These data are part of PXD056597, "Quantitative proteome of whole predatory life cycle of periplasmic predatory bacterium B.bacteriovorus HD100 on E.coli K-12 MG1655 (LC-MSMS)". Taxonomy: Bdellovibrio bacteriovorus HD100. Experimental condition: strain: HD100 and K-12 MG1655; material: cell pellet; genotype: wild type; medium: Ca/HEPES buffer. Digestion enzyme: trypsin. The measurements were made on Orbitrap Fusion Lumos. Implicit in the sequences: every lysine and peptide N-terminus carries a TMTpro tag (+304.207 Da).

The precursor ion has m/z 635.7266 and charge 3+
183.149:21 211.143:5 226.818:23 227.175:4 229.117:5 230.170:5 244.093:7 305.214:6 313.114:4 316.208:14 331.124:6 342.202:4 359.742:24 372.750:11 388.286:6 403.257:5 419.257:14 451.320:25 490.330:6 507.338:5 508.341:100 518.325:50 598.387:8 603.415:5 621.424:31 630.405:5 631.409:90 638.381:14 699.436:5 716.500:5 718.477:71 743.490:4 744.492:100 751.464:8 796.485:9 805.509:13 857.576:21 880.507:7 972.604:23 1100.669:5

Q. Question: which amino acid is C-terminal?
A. K, lysine.

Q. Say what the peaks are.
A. 451.32: y1; 508.34: y2; 621.42: y3; 718.48: y4; 359.74: y4++; 805.51: y5; 403.26: y5++; 419.26: b1; 518.33: b2; 631.41: b3; 744.49: b4; 857.58: b5; 972.60: b6; 1100.67: b7; 490.33: a2; 603.42: a3; 716.50: a4; 183.15: int. PI-CO; 211.14: int. PI; 227.18: int. LL; 229.12: int. ID; 244.09: int. DQ; 313.11: int. DQS-H2O; 331.12: int. DQS; 342.20: int. LID; 305.21: cleaved tag

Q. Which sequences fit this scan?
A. NVLLIDQSPIGK
Probability correct: 99%
Apparently also in the isolation window: LGYLEQTPTFK (3+), giving 598.39: y2; 638.38: b3; 699.44: y3; 751.46: b4; 796.49: y4; 880.51: b5